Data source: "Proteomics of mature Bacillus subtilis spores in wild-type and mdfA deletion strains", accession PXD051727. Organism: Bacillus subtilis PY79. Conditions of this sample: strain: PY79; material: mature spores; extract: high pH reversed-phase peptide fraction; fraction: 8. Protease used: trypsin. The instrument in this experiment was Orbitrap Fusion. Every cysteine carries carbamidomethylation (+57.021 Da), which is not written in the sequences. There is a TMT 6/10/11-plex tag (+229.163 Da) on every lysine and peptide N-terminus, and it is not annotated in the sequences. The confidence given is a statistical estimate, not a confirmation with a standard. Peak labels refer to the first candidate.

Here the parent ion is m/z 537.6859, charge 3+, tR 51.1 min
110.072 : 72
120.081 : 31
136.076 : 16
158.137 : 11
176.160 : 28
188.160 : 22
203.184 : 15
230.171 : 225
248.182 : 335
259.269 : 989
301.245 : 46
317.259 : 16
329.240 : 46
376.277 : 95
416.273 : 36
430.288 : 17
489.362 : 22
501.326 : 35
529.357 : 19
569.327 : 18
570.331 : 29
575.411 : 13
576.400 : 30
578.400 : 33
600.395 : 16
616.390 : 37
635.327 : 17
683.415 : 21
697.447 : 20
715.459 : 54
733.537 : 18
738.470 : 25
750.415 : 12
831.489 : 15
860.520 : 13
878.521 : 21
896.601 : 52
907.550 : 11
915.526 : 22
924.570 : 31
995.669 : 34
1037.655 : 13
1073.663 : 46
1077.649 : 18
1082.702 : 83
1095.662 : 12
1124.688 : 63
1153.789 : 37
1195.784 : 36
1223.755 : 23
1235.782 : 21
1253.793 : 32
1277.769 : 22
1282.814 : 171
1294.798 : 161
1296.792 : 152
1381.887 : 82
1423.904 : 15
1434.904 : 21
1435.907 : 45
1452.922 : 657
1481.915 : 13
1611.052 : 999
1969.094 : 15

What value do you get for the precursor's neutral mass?
1610.036 Da, calculated as (m/z − 1.00728) × 3.

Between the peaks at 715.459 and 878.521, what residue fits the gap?
For a gap of 163.062, the match is tyrosine (Y), with residue mass 163.063.

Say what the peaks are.
136.076 (Y immonium), 230.171 (whole tag), 301.245 (a1), 329.240 (b1), 376.277 (y1), 416.273 (b2), 529.357 (b3), 616.390 (b4), 697.447 (b5-18), 715.459 (b5), 733.537 (y2), 860.520 (b6-18), 878.521 (b6), 896.601 (y3), 995.669 (y4), 1082.702 (y5), 1195.784 (y6), 1235.782 (b7), 1282.814 (y7), 1611.052 (precursor)

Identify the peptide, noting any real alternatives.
{"VSISVYKK": "99%"}

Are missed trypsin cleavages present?
1 found, after K7.